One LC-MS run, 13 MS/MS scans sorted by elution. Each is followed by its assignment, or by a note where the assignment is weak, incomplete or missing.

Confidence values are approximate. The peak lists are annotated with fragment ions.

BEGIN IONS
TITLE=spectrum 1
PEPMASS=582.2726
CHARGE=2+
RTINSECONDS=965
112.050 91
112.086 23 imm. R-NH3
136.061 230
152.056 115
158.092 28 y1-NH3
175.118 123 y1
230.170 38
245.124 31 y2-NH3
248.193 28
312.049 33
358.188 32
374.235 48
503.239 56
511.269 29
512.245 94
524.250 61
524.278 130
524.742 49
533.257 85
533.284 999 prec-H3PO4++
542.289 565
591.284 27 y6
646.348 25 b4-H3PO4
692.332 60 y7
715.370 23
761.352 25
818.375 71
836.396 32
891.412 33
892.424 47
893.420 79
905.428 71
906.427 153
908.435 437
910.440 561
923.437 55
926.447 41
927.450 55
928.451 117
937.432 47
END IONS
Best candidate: (+304.21)-S(+79.97)TGNSASR [99%]
Bond coverage: 3 of 7

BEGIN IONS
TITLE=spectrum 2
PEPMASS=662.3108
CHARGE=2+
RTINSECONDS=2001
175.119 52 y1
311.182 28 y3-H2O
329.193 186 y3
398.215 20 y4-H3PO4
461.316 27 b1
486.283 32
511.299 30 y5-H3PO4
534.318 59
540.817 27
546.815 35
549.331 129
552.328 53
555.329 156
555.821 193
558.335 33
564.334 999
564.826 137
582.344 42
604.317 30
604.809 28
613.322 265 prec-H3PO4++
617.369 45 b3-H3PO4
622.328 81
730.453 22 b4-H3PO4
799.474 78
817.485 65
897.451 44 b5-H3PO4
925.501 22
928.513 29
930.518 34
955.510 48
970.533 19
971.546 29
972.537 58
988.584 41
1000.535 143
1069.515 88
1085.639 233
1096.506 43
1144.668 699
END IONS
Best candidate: (+304.21)-RSS(+79.97)LS(+79.97)PGR [55%]; or (+304.21)-RS(+79.97)SLS(+79.97)PGR [40%]

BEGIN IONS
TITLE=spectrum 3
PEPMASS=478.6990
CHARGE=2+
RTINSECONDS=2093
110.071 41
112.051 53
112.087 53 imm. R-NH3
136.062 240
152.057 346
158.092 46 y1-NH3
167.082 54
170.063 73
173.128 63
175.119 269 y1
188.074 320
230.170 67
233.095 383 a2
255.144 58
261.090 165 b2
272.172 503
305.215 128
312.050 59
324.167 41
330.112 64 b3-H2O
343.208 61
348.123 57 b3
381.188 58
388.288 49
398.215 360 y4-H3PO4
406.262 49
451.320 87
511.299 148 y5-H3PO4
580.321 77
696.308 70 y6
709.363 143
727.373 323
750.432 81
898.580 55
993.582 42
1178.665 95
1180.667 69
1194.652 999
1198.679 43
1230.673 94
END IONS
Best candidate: (+42.01)-MSSLPGS(+79.97)R [99%]
Bond coverage: 3 of 7

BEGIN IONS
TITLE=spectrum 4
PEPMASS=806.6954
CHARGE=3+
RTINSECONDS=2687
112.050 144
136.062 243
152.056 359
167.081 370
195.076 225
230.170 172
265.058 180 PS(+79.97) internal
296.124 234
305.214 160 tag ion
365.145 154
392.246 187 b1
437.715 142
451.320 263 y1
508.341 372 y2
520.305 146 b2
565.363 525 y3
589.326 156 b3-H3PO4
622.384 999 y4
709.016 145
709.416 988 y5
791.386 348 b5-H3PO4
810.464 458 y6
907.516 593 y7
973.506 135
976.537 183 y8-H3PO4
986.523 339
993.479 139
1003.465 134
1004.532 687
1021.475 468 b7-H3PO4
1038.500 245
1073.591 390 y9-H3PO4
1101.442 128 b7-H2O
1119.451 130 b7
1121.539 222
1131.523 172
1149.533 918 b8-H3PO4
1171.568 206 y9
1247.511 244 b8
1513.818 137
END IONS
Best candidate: (+304.21)-SQS(+79.97)SDTEQPS(+79.97)PTSGGGK(+304.21) [60%]; or (+304.21)-SQSS(+79.97)DTEQPS(+79.97)PTSGGGK(+304.21) [35%]

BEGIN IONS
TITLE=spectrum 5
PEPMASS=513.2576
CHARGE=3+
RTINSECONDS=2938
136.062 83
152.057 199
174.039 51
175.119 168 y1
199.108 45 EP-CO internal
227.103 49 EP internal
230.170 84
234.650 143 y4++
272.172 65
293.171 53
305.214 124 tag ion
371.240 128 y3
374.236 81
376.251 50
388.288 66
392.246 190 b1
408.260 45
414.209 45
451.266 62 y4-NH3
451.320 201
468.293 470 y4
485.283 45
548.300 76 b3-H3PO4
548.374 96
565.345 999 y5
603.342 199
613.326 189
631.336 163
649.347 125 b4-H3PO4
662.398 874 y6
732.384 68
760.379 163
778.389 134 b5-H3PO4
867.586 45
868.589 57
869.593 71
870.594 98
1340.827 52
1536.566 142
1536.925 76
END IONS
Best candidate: (+304.21)-SSS(+79.97)TEPPPPVR [45%]; or (+304.21)-SS(+79.97)STEPPPPVR [40%]; or (+304.21)-SSST(+79.97)EPPPPVR [10%]

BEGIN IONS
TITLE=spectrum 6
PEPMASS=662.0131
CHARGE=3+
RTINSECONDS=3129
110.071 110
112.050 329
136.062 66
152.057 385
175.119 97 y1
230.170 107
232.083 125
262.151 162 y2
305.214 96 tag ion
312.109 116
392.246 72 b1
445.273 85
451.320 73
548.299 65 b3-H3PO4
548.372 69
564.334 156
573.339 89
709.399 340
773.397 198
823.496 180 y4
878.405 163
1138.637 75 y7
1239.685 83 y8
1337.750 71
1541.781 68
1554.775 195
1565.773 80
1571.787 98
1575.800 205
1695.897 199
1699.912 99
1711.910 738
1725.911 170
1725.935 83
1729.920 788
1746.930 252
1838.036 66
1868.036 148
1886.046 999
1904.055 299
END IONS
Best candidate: (+304.21)-SS(+79.97)SVTSIDK(+304.21)ESR [65%]; or (+304.21)-SSS(+79.97)VTSIDK(+304.21)ESR [30%]

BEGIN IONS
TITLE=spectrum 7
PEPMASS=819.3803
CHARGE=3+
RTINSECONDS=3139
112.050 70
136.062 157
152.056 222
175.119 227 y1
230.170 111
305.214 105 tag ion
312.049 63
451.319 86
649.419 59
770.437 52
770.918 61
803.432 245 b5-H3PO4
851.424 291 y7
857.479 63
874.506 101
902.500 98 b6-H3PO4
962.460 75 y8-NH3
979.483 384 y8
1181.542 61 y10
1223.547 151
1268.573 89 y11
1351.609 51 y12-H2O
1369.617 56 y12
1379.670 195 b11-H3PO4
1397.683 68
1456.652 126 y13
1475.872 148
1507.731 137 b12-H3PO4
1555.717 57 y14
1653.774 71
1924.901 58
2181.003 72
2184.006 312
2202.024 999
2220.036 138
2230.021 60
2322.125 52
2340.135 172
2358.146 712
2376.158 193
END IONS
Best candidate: (+304.21)-S(+79.97)GRESVSTSSDQPSYSLER [50%]; or (+304.21)-SGRES(+79.97)VSTSSDQPSYSLER [35%]

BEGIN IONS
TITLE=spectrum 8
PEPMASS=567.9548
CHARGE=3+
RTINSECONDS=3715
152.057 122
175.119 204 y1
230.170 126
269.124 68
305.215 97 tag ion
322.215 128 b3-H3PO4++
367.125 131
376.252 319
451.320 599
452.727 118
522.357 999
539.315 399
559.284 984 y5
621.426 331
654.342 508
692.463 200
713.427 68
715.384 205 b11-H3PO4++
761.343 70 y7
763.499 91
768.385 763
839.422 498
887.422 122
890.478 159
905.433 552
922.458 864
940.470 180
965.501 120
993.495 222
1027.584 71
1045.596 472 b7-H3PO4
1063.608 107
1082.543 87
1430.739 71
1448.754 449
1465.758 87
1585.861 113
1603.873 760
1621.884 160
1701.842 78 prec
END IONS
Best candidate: (+304.21)-RLS(+79.97)SLSDPASER [85%]
Bond coverage: 3 of 11

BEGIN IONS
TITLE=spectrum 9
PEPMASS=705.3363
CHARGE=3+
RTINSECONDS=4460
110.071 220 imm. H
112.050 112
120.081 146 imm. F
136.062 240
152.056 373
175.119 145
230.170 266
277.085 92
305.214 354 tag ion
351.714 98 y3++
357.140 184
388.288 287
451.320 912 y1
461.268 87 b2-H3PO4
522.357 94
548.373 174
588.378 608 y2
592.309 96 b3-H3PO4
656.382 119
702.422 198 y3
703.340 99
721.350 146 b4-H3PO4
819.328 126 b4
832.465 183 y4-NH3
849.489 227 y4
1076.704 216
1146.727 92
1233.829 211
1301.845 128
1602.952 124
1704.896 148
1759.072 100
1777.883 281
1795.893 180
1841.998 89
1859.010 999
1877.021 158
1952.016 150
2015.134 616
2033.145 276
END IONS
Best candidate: (+304.21)-SS(+79.97)MEM(+15.99)EGIFNHK(+304.21) [55%]; or (+304.21)-S(+79.97)SMEM(+15.99)EGIFNHK(+304.21) [40%]

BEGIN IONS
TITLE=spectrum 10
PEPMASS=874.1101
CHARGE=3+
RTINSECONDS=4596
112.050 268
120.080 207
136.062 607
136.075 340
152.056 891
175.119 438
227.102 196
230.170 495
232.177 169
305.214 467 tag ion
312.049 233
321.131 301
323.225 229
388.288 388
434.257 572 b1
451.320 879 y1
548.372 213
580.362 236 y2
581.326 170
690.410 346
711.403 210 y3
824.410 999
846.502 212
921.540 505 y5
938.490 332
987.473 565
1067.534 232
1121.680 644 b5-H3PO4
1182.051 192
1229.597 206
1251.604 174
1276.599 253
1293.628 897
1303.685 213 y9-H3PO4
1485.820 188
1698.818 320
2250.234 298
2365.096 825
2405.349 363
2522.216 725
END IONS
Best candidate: (+304.21)-EVK(+304.21)SS(+79.97)PSES(+79.97)PLMEK(+304.21) [60%]; or (+304.21)-EVK(+304.21)SS(+79.97)PS(+79.97)ESPLMEK(+304.21) [15%]; or (+304.21)-EVK(+304.21)S(+79.97)SPSES(+79.97)PLMEK(+304.21) [10%]

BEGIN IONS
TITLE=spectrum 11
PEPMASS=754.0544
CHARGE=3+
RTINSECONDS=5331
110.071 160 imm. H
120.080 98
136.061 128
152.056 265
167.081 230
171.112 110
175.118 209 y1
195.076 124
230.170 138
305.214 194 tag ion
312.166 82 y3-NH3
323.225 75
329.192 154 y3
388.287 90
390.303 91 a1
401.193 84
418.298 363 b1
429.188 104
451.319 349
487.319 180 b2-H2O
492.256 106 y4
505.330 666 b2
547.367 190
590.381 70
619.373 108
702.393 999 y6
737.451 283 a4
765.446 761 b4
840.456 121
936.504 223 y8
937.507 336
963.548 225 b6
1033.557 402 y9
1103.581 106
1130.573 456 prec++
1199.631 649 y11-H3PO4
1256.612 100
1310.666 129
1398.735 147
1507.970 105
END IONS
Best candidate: (+304.21)-LSPYPTPS(+79.97)PPHPLYPGR [99%]
Bond coverage: 10 of 16

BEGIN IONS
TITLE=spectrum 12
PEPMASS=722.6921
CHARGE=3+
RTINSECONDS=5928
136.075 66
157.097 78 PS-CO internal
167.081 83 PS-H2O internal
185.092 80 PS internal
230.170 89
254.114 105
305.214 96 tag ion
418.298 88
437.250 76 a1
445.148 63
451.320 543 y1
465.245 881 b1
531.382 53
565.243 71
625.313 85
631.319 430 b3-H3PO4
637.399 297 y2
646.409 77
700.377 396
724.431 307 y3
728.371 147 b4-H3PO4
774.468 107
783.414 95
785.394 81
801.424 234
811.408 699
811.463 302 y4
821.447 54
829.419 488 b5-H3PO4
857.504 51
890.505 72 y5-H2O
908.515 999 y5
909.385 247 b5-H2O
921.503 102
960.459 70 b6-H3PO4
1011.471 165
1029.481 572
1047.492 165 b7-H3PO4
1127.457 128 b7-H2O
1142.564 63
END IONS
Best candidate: (+304.21)-C(+57.02)PS(+79.97)PTMSLPSSWK(+304.21) [99%]
Bond coverage: 6 of 12

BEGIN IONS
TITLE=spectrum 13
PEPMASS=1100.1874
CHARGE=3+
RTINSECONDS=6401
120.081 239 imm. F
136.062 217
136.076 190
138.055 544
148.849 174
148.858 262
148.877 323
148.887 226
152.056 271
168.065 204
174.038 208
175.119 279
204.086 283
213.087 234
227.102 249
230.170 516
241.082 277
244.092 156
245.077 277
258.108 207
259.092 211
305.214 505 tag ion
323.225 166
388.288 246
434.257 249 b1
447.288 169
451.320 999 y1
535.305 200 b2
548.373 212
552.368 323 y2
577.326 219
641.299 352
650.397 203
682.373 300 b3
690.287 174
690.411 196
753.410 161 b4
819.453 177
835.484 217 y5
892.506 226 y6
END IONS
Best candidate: (+304.21)-ETFAS(+79.97)DTNEALASLDEAQEGPGETK(+304.21) [70%]; or (+304.21)-ETFASDT(+79.97)NEALASLDEAQEGPGETK(+304.21) [20%]

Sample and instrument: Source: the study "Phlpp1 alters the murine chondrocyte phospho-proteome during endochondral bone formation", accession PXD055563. The sample was obtained from Mus musculus. Experimental condition: material: chondrocytes; extract: phosphopeptide enriched (Fe-NTA); fraction: 06. The proteins were cleaved with trypsin. The mass spectrometer was Orbitrap Fusion Lumos.